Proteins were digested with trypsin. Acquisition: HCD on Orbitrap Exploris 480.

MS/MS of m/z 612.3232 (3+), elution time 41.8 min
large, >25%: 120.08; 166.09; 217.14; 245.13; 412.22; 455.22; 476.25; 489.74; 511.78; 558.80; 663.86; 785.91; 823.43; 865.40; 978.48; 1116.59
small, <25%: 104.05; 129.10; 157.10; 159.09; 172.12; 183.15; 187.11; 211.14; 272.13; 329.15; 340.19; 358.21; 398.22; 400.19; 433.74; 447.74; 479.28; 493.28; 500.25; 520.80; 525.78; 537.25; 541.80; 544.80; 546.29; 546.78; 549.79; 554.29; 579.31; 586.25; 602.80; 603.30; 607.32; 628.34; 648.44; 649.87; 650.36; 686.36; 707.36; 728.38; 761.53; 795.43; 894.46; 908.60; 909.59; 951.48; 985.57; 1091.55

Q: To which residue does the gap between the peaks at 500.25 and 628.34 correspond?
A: Taking the difference yields 128.09, in agreement with lysine (K), residue mass 128.09.

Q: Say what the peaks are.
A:
104.05 → imm M
120.08 → imm F
166.09 → y1
340.19 → internal PIE
358.21 → internal PFL
455.22 → internal PIED
493.28 → b8^2
500.25 → b4
549.79 → b9-18^2
558.80 → b9^2
607.32 → b10^2
628.34 → b5
663.86 → b11^2
728.38 → b12^2
785.91 → b13^2
985.57 → b8
1116.59 → b9

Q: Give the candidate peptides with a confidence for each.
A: RDIDKPFLMPIEDVF (near certain)

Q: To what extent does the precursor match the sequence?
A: The m/z should be 612.3184 in theory, so the error is +7.8 ppm.

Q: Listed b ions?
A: b4, b5, b8, b9, b10, b11, b12 and b13.

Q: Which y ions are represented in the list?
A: y1.